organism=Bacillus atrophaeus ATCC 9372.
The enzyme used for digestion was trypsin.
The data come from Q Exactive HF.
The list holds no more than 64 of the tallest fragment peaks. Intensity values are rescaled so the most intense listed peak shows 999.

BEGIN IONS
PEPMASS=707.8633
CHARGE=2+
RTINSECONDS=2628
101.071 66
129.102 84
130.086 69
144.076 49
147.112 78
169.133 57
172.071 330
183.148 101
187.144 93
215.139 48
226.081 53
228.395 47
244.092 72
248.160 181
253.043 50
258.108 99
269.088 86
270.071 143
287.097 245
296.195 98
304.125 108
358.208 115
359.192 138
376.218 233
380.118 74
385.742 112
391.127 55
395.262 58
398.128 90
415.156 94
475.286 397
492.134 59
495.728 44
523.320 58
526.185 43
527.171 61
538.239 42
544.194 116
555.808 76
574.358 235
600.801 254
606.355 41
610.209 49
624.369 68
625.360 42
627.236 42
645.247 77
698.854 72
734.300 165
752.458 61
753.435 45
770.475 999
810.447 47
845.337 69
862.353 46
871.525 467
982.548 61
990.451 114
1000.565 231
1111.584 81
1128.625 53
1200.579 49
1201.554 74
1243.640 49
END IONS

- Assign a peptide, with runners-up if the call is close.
  NGDQETPVVVQTK, probability 99%

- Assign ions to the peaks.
  101.071 Imm-Q, 129.102 y1-H2O, 130.086 y1-NH3, 144.076 a2, 147.112 y1, 172.071 b2, 244.092 internal DQ, 248.160 y2, 258.108 internal QE, 269.088 b3-H2O, 270.071 b3-NH3, 287.097 b3, 296.195 internal PVV, 358.208 y3-H2O, 359.192 y3-NH3, 376.218 y3, 385.742 y7^2+, 395.262 internal PVVV, 398.128 b4-NH3, 415.156 b4, 475.286 y4, 523.320 internal PVVVQ, 526.185 b5-H2O, 527.171 b5-NH3, 544.194 b5, 555.808 y10-H2O^2+, 574.358 y5, 624.369 internal PVVVQT, 627.236 b6-H2O, 645.247 b6, 698.854 precursor-H2O^2+, 752.458 y7-H2O, 770.475 y7, 871.525 y8, 982.548 y9-H2O, 1000.565 y9, 1111.584 y10-NH3, 1128.625 y10, 1243.640 y11

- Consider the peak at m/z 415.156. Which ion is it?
  The ion b4 accounts for m/z 415.156: the first 4 residues (NGDQ), charge 1+.

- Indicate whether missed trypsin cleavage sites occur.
  Zero.

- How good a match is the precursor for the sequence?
  The m/z calculates to 707.8623, so the error is +1.5 ppm.